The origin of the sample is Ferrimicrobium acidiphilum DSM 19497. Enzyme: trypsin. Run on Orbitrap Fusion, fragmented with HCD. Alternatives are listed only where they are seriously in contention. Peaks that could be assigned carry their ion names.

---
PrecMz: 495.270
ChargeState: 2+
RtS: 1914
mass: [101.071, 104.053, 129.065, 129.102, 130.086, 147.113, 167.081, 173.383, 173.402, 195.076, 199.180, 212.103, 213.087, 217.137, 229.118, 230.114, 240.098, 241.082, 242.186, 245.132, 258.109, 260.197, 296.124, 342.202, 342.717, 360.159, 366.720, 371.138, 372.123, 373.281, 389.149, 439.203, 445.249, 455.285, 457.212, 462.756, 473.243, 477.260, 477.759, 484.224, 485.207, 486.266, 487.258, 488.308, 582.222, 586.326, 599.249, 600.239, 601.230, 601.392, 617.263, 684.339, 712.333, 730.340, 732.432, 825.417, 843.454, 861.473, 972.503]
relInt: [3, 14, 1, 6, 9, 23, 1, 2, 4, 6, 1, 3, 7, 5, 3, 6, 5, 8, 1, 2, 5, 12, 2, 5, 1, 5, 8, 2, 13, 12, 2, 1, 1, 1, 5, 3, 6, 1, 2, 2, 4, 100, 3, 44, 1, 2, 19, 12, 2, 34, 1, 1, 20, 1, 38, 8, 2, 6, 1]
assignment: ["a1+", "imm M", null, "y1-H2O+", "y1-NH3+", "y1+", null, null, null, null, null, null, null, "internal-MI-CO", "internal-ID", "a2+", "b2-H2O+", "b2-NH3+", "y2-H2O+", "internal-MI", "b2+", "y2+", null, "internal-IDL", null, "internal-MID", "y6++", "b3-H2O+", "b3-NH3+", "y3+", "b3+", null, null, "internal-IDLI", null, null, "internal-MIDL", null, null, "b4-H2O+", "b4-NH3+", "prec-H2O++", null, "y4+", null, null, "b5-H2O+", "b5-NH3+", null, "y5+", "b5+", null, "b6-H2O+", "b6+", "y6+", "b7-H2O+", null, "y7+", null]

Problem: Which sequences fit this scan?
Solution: QEMIDLIK [99%]

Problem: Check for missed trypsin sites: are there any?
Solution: Missed sites: 0.

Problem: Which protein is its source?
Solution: DUF948 domain-containing protein (FEAC_02930, A0A0D8FXP8), residues 40 to 47.

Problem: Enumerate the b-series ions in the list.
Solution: b2, b3, b5 and b6.

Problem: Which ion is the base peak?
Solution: m/z 486.266 represents prec-H2O++, namely the whole peptide after loss of water.